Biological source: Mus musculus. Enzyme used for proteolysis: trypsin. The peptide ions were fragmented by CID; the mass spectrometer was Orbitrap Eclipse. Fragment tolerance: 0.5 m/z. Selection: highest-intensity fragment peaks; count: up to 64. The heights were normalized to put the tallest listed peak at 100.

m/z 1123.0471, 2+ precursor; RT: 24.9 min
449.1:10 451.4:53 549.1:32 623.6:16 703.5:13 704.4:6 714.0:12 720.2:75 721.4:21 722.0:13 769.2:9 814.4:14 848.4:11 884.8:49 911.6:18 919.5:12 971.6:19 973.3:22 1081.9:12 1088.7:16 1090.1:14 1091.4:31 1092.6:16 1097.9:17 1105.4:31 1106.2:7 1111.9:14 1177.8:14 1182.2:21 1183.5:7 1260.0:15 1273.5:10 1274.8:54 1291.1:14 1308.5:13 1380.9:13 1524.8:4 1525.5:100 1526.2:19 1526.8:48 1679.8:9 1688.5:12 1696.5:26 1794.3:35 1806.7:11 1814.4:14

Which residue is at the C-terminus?
K = lysine.

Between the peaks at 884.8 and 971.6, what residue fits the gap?
The residue mass of serine (S) is 87.0, which matches the gap of 86.8.

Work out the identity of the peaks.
[(451.4, "y1 +K(tmtpro)"), (623.6, "y3 +GD"), (720.2, "y4 +P"), (848.4, "y5 +Q"), (919.5, "y6 +A"), (1177.8, "y9 +NGS"), (1274.8, "y10 +P"), (1524.8, "y12 +YS"), (549.1, "b2 +(tmtpro)-ED"), (884.8, "b5 +GDY"), (971.6, "b6 +S"), (1525.5, "b12"), (1679.8, "b14 +PG"), (1308.5, "b10-H2O"), (703.5, "b4-H2O or y4-NH3")]

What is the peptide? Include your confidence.
(tmtpro)-EDGDYSPNGSAQPGDK(tmtpro)
Match probability: 99%
Other candidates: none

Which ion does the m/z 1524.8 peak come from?
m/z 1524.8, ion y12, the last 12 residues (YSPNGSAQPGDK), charge 1+.

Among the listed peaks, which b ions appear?
b2, b5, b6, b12 and b14.

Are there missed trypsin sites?
Count: 0.

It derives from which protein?
2-oxoadipate dehydrogenase complex component E1 (Dhtkd1, A2ATU0), residues 310 to 325.